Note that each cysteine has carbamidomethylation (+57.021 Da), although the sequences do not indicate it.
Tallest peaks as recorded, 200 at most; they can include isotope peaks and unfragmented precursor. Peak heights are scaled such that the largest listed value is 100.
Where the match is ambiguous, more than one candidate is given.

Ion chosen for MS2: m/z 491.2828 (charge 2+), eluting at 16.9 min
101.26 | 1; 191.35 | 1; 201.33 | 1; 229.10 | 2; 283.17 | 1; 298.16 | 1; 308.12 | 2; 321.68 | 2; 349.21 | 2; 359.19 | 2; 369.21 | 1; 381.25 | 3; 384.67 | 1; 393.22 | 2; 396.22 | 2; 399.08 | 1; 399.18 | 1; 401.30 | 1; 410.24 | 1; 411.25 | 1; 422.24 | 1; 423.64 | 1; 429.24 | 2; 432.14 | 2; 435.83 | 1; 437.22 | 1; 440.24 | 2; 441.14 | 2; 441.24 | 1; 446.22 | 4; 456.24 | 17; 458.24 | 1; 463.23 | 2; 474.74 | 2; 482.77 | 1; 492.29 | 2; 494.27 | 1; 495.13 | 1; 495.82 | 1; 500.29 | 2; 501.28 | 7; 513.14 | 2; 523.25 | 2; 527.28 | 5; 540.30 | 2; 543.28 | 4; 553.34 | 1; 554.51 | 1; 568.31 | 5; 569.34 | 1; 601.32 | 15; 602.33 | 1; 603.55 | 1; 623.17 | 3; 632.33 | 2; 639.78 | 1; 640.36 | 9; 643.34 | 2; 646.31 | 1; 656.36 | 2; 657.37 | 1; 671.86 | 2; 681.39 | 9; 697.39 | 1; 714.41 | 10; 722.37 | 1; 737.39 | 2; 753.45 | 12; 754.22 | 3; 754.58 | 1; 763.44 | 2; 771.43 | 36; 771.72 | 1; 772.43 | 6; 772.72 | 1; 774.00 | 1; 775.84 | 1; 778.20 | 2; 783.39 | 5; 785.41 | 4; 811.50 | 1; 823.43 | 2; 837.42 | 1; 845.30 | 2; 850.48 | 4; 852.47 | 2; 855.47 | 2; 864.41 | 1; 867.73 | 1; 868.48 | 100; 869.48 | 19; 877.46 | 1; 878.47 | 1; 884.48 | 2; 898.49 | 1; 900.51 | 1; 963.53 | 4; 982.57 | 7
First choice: IPGLTAQPGK
Posterior probability: 99%
Modified residues: none | Chemical formula: C44H76N12O13 | Calculated monoisotopic mass: 980.5655 Da | Precursor mass error: -14.7 ppm | Bond coverage: 7 of 9 | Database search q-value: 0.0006 | From protein: NADH-cytochrome b5 reductase (PDIGIT_LOCUS12754, A0A9W4UMU0) | Taxon: Periconia digitata | Precursor neutral mass: 980.551 Da
Ion assignments:
| m/z | ion |
|---|---|
| 381.25 | b4+ |
| 429.24 | y4+ |
| 440.24 | int(PGLTA) |
| 482.77 | p-NH3++ |
| 500.29 | y5+ |
| 553.34 | b6+ |
| 601.32 | y6+ |
| 602.33 | y6+ isotope |
| 681.39 | b7+ |
| 697.39 | y7-NH3+ |
| 714.41 | y7+ |
| 771.43 | y8+ |
| 772.43 | y8+ isotope |
| 850.48 | y9-H2O+ |
| 868.48 | y9+ |
| 869.48 | y9+ isotope |

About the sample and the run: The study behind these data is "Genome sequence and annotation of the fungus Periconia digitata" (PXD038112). The analysed material came from Periconia digitata. Mycelium ground in liquid nitrogen, sequential Tris/NaCl/urea/guanidine extraction, reduction, alkylation, trypsin digestion, C18 cleanup; nanoUHPLC timsTOF Pro PASEF DDA, Aurora C18 column, 57 min gradient. Conditions of this sample: strain: Y3 (CNCM I-4278); material: mycelium. Proteins were subjected to digestion with trypsin. MS instrument: timsTOF Pro.